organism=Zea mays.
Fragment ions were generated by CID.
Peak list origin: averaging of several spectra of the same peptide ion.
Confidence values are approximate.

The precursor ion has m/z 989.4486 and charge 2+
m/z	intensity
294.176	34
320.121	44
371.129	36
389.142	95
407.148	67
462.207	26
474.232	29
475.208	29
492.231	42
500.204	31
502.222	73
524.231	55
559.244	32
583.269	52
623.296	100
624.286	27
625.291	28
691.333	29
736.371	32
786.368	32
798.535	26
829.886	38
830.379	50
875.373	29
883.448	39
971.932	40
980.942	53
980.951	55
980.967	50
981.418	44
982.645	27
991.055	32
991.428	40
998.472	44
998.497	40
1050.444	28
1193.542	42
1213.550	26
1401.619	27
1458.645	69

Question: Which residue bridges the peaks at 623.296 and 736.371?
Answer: The spacing comes out at 113.075. That corresponds to leucine or isoleucine (L/I), residue mass 113.084.

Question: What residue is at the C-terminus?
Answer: The residue is lysine (K).

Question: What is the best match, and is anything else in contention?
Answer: DGFSIGGMSQDFIVDDFK [very high, 99%]

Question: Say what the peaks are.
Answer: 294.18 -> y2, 320.12 -> b3, 389.14 -> b4-H2O, 407.15 -> b4, 502.22 -> b5-H2O, 524.23 -> y4, 559.24 -> b6-H2O, 623.30 -> y5, 736.37 -> y6, 786.37 -> y14++, 829.89 -> y15++, 830.38 -> y15++ 13C, 883.45 -> y7, 980.94 -> precursor-NH3++, 998.47 -> y8, 1213.55 -> y10, 1401.62 -> y12, 1458.65 -> y13

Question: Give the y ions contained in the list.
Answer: y2, y4, y5, y6, y7, y8, y10, y12, y13, y14 and y15.

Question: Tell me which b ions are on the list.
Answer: b3 and b4.

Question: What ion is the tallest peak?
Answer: m/z 623.296 is due to y5, that is, the last 5 residues (VDDFK), charge 1+.